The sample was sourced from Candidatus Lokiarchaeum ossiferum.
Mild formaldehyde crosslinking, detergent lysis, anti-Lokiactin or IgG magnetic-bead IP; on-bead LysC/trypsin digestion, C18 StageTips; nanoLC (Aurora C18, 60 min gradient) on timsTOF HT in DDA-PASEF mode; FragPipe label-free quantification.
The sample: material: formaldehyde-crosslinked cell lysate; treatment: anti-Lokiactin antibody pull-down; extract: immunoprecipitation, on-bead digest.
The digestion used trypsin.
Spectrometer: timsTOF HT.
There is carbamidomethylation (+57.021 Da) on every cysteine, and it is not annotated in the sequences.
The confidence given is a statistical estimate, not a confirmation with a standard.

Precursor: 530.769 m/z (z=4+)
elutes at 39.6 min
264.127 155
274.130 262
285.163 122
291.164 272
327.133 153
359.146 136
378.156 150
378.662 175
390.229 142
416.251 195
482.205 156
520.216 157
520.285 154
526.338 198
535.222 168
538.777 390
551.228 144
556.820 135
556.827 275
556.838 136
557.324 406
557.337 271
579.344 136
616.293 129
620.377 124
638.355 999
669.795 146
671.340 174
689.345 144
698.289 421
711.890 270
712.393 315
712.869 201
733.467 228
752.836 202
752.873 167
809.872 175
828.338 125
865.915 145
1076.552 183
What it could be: {"GPHDQYFYQRPDLIVSGK": "90%"}
Mods: none | Chemical formula: C97H142N26O28 | Theoretical neutral mass: 2119.0487 Da | Intensity explained: 42% | Bond coverage: 7 of 17 | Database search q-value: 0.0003 | Protein match: ATP-dependent RNA helicase SrmB (NEF87_000481, A0ABY6HL95) | Protein positions: 1083-1100 | Measured neutral mass: 2119.047 Da | Order not shown by the fragments: G1-Q5, Q9-D12, S16-K18
Ions assigned:
- 274.130: b3-H2O
- 291.164: y3
- 390.229: y4
- 535.222: b5
- 556.827: y10^2
- 638.355: y11^2
- 698.289: b6
- 711.890: y12^2
- 712.393: y12^2 isotope
- 752.836: b12^2
- 828.338: b7-NH3
- 865.915: b14^2